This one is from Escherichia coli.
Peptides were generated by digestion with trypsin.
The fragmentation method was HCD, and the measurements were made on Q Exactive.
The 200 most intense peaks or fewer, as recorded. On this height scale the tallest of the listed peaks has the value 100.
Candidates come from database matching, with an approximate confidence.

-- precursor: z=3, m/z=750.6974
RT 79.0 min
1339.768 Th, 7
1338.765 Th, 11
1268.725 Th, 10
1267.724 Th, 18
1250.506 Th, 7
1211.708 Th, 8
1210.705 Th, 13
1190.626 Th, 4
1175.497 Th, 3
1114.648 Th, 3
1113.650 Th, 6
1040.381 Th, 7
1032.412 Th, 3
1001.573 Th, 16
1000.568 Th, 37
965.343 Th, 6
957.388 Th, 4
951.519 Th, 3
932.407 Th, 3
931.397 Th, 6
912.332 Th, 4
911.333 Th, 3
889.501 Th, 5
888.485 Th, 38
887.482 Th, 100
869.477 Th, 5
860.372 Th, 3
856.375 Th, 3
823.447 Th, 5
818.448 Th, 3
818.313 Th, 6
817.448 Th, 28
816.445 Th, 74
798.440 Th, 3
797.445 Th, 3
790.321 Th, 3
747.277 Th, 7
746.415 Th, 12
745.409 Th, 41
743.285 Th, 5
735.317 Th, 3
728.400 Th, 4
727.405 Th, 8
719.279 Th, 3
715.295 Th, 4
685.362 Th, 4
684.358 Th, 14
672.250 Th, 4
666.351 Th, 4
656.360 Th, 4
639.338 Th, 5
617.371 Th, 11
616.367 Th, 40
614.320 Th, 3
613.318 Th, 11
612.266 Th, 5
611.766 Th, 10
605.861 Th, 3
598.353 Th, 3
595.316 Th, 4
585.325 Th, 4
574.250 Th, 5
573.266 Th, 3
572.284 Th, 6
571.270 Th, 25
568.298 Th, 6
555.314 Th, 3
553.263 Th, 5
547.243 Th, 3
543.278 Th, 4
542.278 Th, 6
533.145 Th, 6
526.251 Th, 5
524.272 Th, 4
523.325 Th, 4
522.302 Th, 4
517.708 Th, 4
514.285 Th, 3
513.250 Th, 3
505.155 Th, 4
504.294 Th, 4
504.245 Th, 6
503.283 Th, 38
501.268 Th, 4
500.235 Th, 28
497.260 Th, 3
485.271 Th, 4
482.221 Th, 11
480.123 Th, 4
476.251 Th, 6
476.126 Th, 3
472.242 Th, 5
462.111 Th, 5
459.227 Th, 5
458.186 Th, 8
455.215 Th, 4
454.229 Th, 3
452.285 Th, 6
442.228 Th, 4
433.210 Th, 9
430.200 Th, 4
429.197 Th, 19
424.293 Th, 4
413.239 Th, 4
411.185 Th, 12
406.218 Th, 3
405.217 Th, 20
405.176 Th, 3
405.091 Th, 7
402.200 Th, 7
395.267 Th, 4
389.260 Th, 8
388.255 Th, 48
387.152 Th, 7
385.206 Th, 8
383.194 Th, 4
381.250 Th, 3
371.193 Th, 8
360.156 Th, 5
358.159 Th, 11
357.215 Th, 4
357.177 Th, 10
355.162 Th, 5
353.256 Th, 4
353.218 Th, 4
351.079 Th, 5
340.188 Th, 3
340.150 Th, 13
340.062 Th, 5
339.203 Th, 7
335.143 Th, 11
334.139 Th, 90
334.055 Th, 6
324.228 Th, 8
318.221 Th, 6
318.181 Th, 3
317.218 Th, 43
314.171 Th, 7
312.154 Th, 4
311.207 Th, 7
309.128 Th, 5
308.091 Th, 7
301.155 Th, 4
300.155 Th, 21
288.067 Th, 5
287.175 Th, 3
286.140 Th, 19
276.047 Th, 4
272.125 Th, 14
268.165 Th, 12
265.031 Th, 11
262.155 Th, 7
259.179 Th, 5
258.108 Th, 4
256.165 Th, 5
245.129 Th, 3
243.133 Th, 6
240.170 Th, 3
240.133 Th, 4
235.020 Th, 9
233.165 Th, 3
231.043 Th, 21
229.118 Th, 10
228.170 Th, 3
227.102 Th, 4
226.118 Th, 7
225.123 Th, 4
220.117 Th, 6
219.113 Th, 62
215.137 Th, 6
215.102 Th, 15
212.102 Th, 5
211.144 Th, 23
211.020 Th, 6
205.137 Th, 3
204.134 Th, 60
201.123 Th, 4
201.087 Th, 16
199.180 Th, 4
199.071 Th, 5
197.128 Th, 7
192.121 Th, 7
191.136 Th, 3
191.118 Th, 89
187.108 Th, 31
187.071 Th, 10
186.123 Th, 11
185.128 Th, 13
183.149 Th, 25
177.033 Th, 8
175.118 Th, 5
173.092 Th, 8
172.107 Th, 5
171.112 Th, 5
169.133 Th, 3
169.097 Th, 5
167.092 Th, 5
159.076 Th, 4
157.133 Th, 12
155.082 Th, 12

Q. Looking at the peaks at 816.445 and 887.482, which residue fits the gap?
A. The two peaks differ by 71.037; this matches alanine (A), residue mass 71.037.

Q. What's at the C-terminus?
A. Lysine, K.

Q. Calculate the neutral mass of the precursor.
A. 2249.070 Da, obtained as 3 × (m/z − 1.00728).

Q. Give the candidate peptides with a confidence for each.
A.
1. FADVAC(gsh)AGPLLAAELDALGK - highly likely, 90%

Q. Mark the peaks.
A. 155.08: GP internal, 157.13: LA-CO internal, 159.08: AD-CO internal, 171.11: VA internal, 173.09: AE-CO internal, 183.15: PL-CO internal, 185.13: LA internal, 186.12: y2-H2O, 187.07: AD internal, 187.11: y2-NH3, 191.12: a2, 192.12: a2 iso1, 201.09: AE internal, 201.12: LD-CO internal, 204.13: y2, 205.14: y2 iso1, 211.14: PL internal, 215.10: DV internal, 215.14: EL-CO internal, 219.11: b2, 220.12: b2 iso1, 225.12: EL-H2O internal, 226.12: AGP internal, 229.12: LD internal, 243.13: EL internal, 256.17: LAA internal, 268.17: GPL internal, 272.13: AAE internal, 286.14: ADV internal, 300.16: LDA internal, 314.17: AEL internal, 317.22: y3, 318.22: y3 iso1, 324.23: PLL internal, 334.14: b3, 335.14: b3 iso1, 339.20: AGPL internal, 340.15: ELD-H2O internal, 357.18: ADVA internal, 358.16: ELD internal, 381.25: GPLL internal, 385.21: LAAE internal, 388.26: y4, 389.26: y4 iso1, 395.27: PLLA internal, 413.24: LDAL internal, 429.20: AELD internal, 430.20: AELD internal iso1, 433.21: b4, 476.25: a5, 480.12: AC(gsh) internal, 485.27: y5-H2O, 503.28: y5, 504.25: b5, 598.35: y6-H2O, 605.86: y12^2, 616.37: y6, 617.37: y6 iso1, 727.41: y7-H2O, 745.41: y7, 746.42: y7 iso1, 816.45: y8, 817.45: y8 iso1, 818.45: y8 iso2, 869.48: y9-H2O, 887.48: y9, 888.49: y9 iso1, 965.34: b7-H2O, 1000.57: y10, 1001.57: y10 iso1, 1040.38: b8, 1113.65: y11, 1114.65: y11 iso1, 1210.71: y12, 1211.71: y12 iso1, 1250.51: b10, 1267.72: y13, 1268.73: y13 iso1, 1338.77: y14, 1339.77: y14 iso1

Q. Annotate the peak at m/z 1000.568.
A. m/z 1000.568: y10, the last 10 residues (LAAELDALGK), charge 1+.

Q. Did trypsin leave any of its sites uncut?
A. Count: 0.

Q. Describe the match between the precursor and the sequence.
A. We calculate m/z 750.6975, so the error is -0.2 ppm.

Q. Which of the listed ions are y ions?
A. y2, y3, y4, y5, y6, y7, y8, y9, y10, y11, y12, y13 and y14.